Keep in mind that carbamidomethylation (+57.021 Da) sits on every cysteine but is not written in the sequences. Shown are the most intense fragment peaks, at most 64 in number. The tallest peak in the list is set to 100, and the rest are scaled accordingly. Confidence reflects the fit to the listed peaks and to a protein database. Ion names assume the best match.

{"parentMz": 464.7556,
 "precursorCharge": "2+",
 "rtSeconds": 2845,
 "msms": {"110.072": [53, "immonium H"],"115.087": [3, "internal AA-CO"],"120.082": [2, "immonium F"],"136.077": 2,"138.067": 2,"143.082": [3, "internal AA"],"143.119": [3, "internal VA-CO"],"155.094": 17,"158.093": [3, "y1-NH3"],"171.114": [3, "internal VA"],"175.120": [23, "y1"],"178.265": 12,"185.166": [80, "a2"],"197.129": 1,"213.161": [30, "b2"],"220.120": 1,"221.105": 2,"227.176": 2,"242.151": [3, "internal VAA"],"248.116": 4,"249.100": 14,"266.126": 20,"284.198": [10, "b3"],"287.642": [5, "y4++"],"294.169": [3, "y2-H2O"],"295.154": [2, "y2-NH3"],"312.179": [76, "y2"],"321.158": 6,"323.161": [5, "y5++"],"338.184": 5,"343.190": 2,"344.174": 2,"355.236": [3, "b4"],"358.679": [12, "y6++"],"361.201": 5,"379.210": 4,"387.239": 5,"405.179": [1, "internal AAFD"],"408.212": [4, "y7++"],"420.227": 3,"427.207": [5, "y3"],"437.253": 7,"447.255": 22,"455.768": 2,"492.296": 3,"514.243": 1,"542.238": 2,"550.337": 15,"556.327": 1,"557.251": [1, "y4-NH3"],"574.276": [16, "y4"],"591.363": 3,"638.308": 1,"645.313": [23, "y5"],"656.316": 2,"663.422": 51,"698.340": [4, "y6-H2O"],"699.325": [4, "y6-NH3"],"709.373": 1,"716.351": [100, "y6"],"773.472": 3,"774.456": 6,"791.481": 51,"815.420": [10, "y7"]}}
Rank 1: LVAAFDHR [0.99]
Chemical formula: C42H65N13O11
Backbone bonds with an ion: 7 of 7
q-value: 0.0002
Protein: NAD-specific glutamate dehydrogenase protein (RHE_CH04105, Q2K2T8)
Position in protein: 989-996
Precursor neutral mass: 927.497 Da
Order not fixed by the main ion series: none
Apparently also in the isolation window: HQLIVYR/2 at m/z 464.77, with b2 266.126, y2 338.184, b3 379.210, y3 437.253, b4 492.296, y4 550.337, b5 591.363, y5 663.422, y6 791.481

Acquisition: Sample origin: Rhizobium etli CFN 42. Sample conditions: strain: CFN42; material: bacteroids from root nodules; setting: symbiosis with Phaseolus vulgaris; time: 18 days post-inoculation. Digested with trypsin. Instrument: LTQ, HCD.